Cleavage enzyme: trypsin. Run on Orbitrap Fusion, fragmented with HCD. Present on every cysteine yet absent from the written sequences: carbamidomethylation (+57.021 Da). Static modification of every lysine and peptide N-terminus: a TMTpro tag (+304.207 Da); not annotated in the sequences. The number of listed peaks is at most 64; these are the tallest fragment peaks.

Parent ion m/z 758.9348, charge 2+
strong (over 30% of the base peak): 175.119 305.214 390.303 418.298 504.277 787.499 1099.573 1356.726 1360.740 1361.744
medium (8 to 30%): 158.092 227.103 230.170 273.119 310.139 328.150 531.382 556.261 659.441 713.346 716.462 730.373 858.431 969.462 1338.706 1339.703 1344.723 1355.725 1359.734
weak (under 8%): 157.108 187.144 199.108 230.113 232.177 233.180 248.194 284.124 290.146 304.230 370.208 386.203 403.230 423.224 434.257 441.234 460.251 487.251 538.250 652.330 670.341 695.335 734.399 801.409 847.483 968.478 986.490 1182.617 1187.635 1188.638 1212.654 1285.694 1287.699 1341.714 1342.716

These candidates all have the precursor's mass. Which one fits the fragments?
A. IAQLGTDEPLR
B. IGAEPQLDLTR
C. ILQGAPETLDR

Option: C; peptide: ILQGAPETLDR.

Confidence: high, 99%
Ions assigned: [(175.119, "y1"), (290.146, "y2"), (403.230, "y3"), (504.277, "y4"), (730.373, "y6"), (801.409, "y7"), (858.431, "y8"), (986.490, "y9"), (1099.573, "y10"), (418.298, "b1"), (531.382, "b2"), (659.441, "b3"), (716.462, "b4"), (787.499, "b5"), (157.108, "y1-H2O"), (158.092, "y1-NH3"), (273.119, "y2-NH3"), (386.203, "y3-NH3"), (487.251, "y4-NH3"), (713.346, "y6-NH3"), (968.478, "y9-H2O"), (969.462, "y9-NH3"), (390.303, "a1"), (199.108, "int(PE-CO)"), (227.103, "int(PE)"), (310.139, "int(PET-H2O)"), (328.150, "int(PET)"), (370.208, "int(LQGA)"), (441.234, "int(PETL)"), (556.261, "int(PETLD)"), (305.214, "whole tag")]